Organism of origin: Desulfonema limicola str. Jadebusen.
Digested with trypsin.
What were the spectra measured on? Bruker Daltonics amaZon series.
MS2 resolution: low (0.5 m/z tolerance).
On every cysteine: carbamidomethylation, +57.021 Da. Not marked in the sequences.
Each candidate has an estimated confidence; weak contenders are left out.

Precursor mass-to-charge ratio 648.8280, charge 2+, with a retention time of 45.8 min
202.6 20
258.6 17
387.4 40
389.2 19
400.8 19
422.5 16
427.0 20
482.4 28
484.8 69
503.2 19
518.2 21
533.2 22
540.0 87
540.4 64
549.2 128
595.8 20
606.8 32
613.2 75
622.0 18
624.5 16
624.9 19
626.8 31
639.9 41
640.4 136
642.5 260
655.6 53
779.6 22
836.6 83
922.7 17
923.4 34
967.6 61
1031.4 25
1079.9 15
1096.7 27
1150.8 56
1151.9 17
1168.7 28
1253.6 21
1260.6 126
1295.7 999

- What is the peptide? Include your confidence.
  - AEEMGHPGLLDK (high, 99%)

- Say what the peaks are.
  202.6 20 none
258.6 17 none
387.4 40 none
389.2 19 none
400.8 19 none
422.5 16 none
427.0 20 none
482.4 28 none
484.8 69 none
503.2 19 none
518.2 21 b5
533.2 22 none
540.0 87 y10-H2O²⁺
540.4 64 none
549.2 128 y10²⁺
595.8 20 none
606.8 32 none
613.2 75 none
622.0 18 none
624.5 16 y6-H2O
624.9 19 none
626.8 31 none
639.9 41 p-H2O²⁺
640.4 136 none
642.5 260 y6
655.6 53 none
779.6 22 y7
836.6 83 y8
922.7 17 none
923.4 34 none
967.6 61 y9
1031.4 25 none
1079.9 15 none
1096.7 27 y10
1150.8 56 none
1151.9 17 none
1168.7 28 none
1253.6 21 none
1260.6 126 none
1295.7 999 none

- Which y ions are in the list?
  y6, y7, y8, y9 and y10.

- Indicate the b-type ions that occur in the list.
  b5.